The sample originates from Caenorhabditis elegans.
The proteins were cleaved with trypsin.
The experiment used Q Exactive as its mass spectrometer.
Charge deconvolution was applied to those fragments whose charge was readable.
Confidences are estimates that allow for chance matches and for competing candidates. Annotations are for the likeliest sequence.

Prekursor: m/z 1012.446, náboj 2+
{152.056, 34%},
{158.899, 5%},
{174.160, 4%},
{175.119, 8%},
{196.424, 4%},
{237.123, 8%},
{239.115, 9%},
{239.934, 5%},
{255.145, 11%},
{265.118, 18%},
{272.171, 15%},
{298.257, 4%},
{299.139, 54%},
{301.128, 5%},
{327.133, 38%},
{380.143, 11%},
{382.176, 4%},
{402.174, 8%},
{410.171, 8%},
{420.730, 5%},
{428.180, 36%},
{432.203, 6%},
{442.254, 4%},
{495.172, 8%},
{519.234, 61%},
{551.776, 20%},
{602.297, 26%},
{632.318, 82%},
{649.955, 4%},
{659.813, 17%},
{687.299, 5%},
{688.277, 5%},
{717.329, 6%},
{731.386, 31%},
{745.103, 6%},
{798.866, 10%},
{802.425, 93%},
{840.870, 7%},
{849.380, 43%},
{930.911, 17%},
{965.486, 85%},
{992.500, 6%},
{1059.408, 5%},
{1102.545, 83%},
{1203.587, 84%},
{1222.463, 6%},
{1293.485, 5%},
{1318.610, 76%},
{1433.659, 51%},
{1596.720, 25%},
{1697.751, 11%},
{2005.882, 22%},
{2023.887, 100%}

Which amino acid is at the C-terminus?
Arginine (R).

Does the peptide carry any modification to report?
Yes, modified as follows: deamidation on N6 and carbamidomethylation on C14.

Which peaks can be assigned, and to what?
175.119 y1 | 237.123 int(YT-CO) | 239.115 int(TH) | 255.145 y2-NH3 | 265.118 int(YT) | 272.171 y2 | 299.139 a2 | 301.128 int(HY) | 327.133 b2 | 380.143 int(TYD) | 402.174 int(THY) | 410.171 b3-H2O | 428.180 b3 | 432.203 y3 | 495.172 int(TYDN(+0.98)) | 519.234 y4 | 551.776 y9^2 | 602.297 y10^2 | 632.318 y5 | 659.813 y11^2 | 688.277 b11-NH3^2 | 717.329 y12^2 | 731.386 y6 | 798.866 y13^2 | 802.425 y7 | 840.870 y14-NH3^2 | 849.380 y14^2 | 930.911 y15^2 | 965.486 y8 | 1059.408 b8 | 1102.545 y9 | 1203.587 y10 | 1222.463 b9 | 1293.485 b10 | 1318.610 y11 | 1433.659 y12 | 1596.720 y13 | 1697.751 y14 | 2023.887 precursor

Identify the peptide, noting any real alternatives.
YYTYDN(+0.98)THYAVISC(+57.02)PR
Reliability: confident, 99%

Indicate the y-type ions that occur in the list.
y1, y2, y3, y4, y5, y6, y7, y8, y9, y10, y11, y12, y13, y14 and y15.

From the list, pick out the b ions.
b2, b3, b8, b9 and b10.

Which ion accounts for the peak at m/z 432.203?
m/z 432.203 represents y3, namely the last 3 residues (CPR), charge 1+.

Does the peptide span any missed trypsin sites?
Count: 0.